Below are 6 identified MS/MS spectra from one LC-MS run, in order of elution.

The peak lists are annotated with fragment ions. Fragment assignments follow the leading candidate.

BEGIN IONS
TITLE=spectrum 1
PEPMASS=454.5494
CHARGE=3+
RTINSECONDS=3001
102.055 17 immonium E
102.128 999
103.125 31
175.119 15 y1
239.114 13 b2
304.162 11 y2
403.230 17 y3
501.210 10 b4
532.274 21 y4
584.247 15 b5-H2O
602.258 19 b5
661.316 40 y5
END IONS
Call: THFDTVEEVER - high, 90%
Modifications: none; Monoisotopic mass: 1360.6259 Da; Share of listed intensity explained: 15%; Source protein: Secreted cystatin, putative (8053082, B7PKZ0); Species: Ixodes scapularis; Order not shown by the fragments: T1-H2, F3-D4

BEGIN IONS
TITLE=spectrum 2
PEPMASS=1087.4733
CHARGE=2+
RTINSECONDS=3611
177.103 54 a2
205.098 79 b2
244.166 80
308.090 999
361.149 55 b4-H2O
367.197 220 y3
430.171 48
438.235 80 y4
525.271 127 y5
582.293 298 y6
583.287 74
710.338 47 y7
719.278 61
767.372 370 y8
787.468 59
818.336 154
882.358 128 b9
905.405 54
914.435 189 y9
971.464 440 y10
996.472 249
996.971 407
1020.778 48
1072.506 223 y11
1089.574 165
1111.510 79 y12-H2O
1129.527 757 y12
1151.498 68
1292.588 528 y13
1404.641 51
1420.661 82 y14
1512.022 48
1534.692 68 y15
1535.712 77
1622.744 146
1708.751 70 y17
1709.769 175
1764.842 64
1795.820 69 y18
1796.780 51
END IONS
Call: GFSSSSSNQYGTGFGQGSAGYK - very high, 99%
Modifications: none; Monoisotopic mass: 2172.9348 Da; Share of listed intensity explained: 56%; Source protein: Secreted salivary gland peptide, putative (IscW_ISCW021561, B7Q6K0); Species: Ixodes scapularis; Order not shown by the fragments: G1-F2, G20-K22

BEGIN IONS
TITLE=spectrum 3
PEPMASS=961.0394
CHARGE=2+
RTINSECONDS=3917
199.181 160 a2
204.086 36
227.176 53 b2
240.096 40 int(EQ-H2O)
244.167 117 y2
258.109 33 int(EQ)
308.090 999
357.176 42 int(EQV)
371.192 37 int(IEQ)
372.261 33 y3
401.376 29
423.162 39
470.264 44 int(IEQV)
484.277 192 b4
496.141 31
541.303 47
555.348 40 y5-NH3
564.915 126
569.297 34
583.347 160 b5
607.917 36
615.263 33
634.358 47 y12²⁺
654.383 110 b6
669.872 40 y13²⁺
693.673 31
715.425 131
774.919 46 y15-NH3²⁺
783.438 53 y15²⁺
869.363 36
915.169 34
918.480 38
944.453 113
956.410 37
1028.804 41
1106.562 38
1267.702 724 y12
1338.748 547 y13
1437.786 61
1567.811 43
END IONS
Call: LIEQVAPNEAVANSLKPK - high, 90%
Modifications: none; Monoisotopic mass: 1920.0680 Da; Share of listed intensity explained: 56%; Order not shown by the fragments: P7-L15, P17-K18

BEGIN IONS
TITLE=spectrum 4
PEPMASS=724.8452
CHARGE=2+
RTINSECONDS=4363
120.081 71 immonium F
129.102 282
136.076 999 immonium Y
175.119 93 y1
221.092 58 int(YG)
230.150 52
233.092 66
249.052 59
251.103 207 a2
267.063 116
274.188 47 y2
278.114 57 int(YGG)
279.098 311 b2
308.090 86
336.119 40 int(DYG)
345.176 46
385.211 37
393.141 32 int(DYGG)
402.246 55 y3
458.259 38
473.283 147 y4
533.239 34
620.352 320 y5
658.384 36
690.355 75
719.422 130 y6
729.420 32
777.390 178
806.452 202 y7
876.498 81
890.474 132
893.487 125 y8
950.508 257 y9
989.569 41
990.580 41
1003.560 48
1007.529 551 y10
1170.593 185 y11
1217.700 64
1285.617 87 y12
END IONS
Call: YDYGGSSVFAQVR - very high, 99%
Modifications: none; Monoisotopic mass: 1447.6732 Da; Share of listed intensity explained: 72%; Order not shown by the fragments: none

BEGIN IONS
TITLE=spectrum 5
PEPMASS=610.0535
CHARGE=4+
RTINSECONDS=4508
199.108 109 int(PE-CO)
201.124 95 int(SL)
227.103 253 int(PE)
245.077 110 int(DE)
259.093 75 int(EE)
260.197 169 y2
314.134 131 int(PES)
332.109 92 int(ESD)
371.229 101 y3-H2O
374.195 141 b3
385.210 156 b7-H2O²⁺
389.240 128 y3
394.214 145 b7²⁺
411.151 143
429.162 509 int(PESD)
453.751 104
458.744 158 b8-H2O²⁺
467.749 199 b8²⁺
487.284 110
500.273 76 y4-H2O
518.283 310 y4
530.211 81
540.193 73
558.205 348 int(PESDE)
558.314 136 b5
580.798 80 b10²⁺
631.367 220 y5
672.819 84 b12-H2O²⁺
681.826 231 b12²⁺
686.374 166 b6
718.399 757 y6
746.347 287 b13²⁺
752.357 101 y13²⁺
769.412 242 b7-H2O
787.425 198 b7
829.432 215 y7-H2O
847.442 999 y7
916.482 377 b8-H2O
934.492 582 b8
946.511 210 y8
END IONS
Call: VHHIAQTFPESDEVESLEELK - very high, 99%
Modifications: none; Monoisotopic mass: 2436.1809 Da; Share of listed intensity explained: 94%; Order not shown by the fragments: V1-H3, I4-A5, P9-E10, S11-D12, L20-K21

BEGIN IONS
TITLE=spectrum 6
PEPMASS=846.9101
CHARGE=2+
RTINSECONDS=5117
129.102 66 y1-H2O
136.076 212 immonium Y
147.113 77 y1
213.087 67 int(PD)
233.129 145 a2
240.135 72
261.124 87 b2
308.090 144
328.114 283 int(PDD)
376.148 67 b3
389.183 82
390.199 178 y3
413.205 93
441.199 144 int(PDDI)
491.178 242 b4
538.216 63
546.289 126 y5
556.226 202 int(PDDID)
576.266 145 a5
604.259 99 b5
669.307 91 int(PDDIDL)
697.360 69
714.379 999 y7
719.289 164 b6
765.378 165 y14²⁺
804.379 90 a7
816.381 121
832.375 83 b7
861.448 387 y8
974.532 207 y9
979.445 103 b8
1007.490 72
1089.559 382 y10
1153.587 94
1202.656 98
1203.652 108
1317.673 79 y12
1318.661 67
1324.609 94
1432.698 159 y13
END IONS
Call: YPDDIDLFPAGVNEK - very high, 99%
Modifications: none; Monoisotopic mass: 1691.8043 Da; Share of listed intensity explained: 81%; Source protein: Peroxinectin, putative (IscW_ISCW007552, B7PUM7); Species: Ixodes scapularis; Order not shown by the fragments: P9-A10, G11-V12, N13-E14

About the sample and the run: Conditions of this sample: organism: Ixodes scapularis; material: saliva. Protease used: trypsin. Acquisition was done on Q Exactive.